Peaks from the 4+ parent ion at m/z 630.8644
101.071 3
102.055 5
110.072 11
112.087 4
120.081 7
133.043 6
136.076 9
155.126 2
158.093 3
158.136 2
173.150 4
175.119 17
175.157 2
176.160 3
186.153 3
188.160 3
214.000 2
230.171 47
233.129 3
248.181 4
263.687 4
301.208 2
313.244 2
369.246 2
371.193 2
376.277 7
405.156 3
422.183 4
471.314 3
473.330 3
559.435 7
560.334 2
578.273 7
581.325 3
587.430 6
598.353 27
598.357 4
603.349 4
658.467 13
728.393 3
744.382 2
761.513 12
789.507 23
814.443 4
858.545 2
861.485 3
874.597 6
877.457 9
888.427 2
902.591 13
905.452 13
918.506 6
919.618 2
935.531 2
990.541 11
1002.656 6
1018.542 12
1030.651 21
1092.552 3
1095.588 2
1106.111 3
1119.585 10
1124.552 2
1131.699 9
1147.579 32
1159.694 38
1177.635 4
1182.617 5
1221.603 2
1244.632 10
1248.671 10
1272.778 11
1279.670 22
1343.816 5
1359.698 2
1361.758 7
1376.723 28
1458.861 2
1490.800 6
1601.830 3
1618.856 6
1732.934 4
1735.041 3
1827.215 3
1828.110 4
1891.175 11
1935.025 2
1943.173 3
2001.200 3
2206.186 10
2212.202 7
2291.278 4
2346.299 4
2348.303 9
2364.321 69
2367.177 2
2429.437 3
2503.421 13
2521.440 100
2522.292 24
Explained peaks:
immonium Q: 101.071
immonium E: 102.055
immonium R-NH3: 112.087
immonium C(cam): 133.043
y1-NH3: 158.093
y1: 175.119
whole tag: 230.171
internal LQE: 371.193
y3-NH3: 405.156
y3: 422.183
a1: 559.435
y5: 578.273
b1: 587.430
b2: 658.467
a3: 761.513
b3: 789.507
a4: 874.597
b4: 902.591
y6-NH3: 918.506
y6: 935.531
a5: 1002.656
b5: 1030.651
a6: 1131.699
b6: 1159.694
y8: 1177.635
y9: 1248.671
b7: 1272.778
b8: 1343.816
y10: 1361.758
y11: 1490.800
y12-NH3: 1601.830
y12: 1618.856
b11: 1943.173
Peptide: (tmt)-K(tmt)AMLQEIANQK(tmt)GVSC(cam)R (0.99)
Mods: a TMT 6/10/11-plex tag on the N-terminus, a TMT 6/10/11-plex tag on K1, a TMT 6/10/11-plex tag on K11 and carbamidomethylation on C15; Formula: C99[13C]12H193N28[15N]3O30S2; Precursor error: +0.0 ppm; Explained intensity: 36%; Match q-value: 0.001; Source protein: Histone deacetylase complex subunit SAP130 (SAP130, Q9H0E3); Position in protein: 927-942; Species: Homo sapiens; Order taken from the database: N9-Q10, G12-V13, S14-C15

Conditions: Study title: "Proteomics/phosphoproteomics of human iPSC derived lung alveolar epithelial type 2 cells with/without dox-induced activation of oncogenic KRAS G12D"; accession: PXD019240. The sample analysed here came from Homo sapiens. Recorded for this sample: strain: iPSC line with NKX2-1 GFP and SFTPC tdTomato reporters; material: iPSC-derived alveolar epithelial type 2 cells; genotype: doxycycline-inducible KRAS G12D in AAVS1; extract: whole proteome; tmt mix: doxycycline vs vehicle. For digestion, trypsin was used. Measurements were performed with Q Exactive HF-X as the instrument. Note that fragments of known charge are reported as if singly charged.